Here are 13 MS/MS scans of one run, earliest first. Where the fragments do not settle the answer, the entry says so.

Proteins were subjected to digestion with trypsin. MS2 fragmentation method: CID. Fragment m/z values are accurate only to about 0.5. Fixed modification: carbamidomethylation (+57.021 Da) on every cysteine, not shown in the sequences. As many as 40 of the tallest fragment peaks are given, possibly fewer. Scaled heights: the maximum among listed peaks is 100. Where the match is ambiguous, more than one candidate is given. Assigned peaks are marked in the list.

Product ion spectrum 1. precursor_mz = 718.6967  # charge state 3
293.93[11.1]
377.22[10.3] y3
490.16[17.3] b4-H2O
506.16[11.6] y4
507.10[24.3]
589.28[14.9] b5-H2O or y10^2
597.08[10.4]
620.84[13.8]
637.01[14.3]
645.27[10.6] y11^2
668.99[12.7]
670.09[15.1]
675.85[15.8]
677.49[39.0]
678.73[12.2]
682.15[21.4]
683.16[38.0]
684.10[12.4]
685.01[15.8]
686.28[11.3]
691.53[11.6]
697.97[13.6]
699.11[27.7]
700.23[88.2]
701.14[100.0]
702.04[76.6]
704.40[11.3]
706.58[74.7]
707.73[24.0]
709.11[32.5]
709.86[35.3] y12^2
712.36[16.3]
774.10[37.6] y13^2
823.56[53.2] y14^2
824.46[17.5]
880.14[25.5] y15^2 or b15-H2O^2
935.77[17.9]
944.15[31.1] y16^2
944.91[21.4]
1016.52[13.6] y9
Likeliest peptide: EHQIVEQLCPGLKDEVMK selected as M+1 - almost certain
Chemical formula: C92H153N25O30S2
Theoretical neutral mass: 2152.0657 Da
Bonds covered: 8 of 17
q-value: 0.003

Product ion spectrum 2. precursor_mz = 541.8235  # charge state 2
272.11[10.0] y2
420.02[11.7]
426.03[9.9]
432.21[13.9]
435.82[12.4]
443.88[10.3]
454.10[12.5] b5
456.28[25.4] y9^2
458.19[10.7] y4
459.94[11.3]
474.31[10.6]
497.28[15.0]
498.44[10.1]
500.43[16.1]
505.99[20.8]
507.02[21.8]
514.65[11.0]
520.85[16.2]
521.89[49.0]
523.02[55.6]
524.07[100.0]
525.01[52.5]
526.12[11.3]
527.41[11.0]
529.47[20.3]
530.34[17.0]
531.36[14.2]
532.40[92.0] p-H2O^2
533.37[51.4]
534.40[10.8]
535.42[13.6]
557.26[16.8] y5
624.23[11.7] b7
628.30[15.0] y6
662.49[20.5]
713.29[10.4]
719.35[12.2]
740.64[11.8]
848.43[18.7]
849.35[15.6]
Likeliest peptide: VALGLAVDAPR selected as M+1 - almost certain
Chemical formula: C48H84N14O14
Theoretical neutral mass: 1080.6291 Da
Bonds covered: 5 of 10
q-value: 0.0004

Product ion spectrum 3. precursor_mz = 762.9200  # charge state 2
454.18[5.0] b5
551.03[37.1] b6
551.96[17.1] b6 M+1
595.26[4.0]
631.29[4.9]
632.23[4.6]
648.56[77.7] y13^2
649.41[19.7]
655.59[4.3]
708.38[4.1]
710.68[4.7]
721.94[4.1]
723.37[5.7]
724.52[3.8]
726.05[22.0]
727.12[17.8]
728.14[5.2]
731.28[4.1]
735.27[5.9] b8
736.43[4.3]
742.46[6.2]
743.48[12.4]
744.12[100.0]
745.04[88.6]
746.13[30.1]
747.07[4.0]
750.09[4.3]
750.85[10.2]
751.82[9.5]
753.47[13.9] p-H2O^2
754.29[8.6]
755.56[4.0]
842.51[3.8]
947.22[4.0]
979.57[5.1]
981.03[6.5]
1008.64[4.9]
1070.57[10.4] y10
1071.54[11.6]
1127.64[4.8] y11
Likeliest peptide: LDPAGPPSSTLDLLK selected as M+1 - about even; alternatively KRGRPAGGGGSPSVNK - less likely

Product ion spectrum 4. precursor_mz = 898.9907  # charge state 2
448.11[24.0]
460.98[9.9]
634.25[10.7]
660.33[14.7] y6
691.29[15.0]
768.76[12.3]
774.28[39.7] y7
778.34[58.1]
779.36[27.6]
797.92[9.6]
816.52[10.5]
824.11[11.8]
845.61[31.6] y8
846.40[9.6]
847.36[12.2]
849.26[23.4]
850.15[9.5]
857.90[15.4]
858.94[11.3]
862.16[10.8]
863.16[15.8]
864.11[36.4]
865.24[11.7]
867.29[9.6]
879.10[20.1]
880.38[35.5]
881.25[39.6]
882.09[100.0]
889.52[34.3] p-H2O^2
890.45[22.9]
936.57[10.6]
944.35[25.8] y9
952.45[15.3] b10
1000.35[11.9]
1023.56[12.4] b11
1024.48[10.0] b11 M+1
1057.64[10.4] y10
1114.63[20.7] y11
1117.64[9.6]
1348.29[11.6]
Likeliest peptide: QAAALDLGLVANPTESVK - highly likely
Chemical formula: C78H133N21O27
Theoretical neutral mass: 1795.9680 Da
Bonds covered: 6 of 17
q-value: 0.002
Cleavage: one end was not made by the enzyme

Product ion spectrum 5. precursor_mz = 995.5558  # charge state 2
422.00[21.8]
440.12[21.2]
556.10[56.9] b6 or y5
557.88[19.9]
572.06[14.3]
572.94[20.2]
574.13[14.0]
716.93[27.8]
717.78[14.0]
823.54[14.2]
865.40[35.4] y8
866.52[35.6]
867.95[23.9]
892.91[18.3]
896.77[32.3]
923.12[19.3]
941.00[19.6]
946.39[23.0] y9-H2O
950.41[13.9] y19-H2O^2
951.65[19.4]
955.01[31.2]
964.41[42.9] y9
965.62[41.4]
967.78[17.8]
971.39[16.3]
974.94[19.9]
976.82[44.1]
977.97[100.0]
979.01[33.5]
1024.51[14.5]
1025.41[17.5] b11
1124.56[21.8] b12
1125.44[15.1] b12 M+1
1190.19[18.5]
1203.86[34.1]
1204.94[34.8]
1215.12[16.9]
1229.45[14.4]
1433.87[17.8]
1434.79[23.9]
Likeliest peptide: AGQLADIDAAVVPLVPTNPK selected as M+1 - less likely

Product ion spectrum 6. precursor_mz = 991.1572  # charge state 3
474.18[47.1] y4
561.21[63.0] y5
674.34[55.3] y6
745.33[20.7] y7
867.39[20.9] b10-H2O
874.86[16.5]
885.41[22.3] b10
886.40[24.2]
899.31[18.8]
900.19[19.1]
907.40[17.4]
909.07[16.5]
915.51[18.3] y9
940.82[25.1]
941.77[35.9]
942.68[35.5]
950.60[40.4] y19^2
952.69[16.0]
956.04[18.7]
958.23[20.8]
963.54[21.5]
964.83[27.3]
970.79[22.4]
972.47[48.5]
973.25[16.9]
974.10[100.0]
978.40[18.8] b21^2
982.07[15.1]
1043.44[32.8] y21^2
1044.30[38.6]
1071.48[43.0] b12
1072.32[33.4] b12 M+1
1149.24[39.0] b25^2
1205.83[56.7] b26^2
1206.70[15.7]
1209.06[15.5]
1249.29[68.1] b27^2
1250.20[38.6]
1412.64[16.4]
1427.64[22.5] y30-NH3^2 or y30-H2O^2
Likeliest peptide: VVSAADASAIGEPIDGDSEAVTGIALSPDSR selected as M+1 - highly likely
Chemical formula: C124H204N34O50
Theoretical neutral mass: 2969.4466 Da
Bonds covered: 8 of 30
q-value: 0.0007

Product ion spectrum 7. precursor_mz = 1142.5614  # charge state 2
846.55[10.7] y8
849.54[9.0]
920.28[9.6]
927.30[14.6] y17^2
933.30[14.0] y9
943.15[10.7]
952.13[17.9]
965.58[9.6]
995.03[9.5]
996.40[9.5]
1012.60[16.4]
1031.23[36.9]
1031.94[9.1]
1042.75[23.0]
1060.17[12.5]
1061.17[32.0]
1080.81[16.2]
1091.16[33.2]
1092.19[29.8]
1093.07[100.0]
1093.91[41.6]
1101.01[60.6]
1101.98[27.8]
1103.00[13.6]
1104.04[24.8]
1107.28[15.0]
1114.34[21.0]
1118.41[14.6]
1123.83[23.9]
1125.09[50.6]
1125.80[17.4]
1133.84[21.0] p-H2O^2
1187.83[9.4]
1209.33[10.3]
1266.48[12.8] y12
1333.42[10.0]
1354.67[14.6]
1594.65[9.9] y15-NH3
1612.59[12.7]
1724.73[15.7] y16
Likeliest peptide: SVSSAQIEESGFESSTVADILK - highly likely
Chemical formula: C97H158N24O39
Theoretical neutral mass: 2283.1118 Da
Bonds covered: 5 of 21
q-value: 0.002
Cleavage: one end was not made by the enzyme

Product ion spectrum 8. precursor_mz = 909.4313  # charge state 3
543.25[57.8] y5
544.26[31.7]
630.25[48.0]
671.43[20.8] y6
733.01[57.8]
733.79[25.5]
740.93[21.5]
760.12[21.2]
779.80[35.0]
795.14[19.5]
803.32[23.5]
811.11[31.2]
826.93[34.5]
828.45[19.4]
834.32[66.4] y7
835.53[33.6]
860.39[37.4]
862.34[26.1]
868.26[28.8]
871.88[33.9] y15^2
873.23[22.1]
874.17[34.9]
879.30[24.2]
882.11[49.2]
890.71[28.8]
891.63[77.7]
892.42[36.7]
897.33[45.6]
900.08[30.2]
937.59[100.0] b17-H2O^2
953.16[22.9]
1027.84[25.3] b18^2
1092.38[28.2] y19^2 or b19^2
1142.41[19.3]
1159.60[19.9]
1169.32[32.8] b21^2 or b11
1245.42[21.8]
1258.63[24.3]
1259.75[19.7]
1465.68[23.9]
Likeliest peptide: MSLLPNQQAADEELSTYYQPGVDR selected as M+1 - highly likely
Chemical formula: C117H181N31O42S
Theoretical neutral mass: 2724.2701 Da
Bonds covered: 4 of 23
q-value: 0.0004

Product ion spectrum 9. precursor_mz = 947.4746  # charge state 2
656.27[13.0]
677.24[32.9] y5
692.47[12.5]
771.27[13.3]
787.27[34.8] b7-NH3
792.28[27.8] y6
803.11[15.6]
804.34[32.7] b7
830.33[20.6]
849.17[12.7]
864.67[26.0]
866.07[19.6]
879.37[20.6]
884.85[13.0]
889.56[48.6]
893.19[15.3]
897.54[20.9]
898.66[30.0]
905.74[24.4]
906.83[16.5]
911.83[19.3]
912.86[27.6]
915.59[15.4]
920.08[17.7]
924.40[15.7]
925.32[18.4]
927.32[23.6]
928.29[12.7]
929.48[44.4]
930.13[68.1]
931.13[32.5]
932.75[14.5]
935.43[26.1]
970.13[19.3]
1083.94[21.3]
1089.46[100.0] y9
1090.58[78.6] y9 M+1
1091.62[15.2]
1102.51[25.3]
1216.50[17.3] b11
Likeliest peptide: SNFLNDLPSLDPELYR selected as M+1 - about even

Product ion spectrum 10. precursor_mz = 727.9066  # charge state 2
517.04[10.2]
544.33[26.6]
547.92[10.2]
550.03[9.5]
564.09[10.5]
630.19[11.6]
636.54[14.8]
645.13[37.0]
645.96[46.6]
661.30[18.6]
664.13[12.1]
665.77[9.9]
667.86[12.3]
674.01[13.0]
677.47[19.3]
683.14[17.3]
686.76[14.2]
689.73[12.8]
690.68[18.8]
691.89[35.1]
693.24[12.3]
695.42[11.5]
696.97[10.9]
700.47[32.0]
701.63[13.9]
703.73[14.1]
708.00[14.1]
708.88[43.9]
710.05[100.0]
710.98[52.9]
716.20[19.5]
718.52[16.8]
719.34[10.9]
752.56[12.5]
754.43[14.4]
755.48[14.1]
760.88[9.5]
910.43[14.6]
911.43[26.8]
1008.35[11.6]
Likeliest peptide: unassigned

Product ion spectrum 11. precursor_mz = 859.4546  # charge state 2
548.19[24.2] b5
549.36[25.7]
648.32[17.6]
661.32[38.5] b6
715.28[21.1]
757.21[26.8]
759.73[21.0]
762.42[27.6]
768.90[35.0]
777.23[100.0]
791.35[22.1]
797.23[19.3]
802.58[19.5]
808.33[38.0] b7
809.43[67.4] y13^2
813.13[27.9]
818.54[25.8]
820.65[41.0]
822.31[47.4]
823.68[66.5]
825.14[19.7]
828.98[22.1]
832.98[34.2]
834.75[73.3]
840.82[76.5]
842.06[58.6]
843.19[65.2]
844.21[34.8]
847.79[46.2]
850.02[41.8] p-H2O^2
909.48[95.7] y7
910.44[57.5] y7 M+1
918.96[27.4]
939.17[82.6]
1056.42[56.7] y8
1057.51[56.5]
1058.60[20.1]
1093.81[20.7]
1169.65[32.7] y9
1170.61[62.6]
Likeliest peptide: VFDSVLFPIFDYVR selected as M+1 - highly likely
Chemical formula: C85H121N17O21
Theoretical neutral mass: 1715.8923 Da
Bonds covered: 4 of 13
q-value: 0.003

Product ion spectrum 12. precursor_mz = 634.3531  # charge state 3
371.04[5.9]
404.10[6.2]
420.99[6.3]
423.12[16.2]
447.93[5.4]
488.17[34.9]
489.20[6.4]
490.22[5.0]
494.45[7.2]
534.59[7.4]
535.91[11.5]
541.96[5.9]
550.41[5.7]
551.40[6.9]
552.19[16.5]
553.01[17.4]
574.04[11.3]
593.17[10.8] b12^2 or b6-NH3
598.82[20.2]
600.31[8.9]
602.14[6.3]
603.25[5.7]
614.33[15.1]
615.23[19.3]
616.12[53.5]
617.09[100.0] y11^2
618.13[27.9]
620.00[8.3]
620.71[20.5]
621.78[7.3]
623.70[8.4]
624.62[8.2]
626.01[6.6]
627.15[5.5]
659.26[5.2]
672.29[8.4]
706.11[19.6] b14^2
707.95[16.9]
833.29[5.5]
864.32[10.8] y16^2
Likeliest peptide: TAPINIGLAAFDLLDDIK selected as M+1 - about even; alternatively DPRRHPGHIEVLAYLK - less likely

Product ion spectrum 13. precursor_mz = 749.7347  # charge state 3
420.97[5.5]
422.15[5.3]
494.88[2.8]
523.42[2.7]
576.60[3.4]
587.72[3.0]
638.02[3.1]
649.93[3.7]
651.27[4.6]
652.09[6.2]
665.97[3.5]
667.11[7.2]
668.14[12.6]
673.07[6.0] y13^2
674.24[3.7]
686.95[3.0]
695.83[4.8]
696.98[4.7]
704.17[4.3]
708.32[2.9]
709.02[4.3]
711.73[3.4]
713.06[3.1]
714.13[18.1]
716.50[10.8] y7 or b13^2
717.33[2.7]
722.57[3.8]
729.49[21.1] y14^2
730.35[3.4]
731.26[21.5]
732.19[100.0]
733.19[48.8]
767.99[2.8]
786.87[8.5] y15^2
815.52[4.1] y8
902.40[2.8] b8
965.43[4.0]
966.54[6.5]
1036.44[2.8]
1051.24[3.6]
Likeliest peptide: GMQPLFDLPLDGFVNSLAIAK selected as M+1 - highly likely
Chemical formula: C104H164N24O29S
Theoretical neutral mass: 2245.1817 Da
Bonds covered: 4 of 20
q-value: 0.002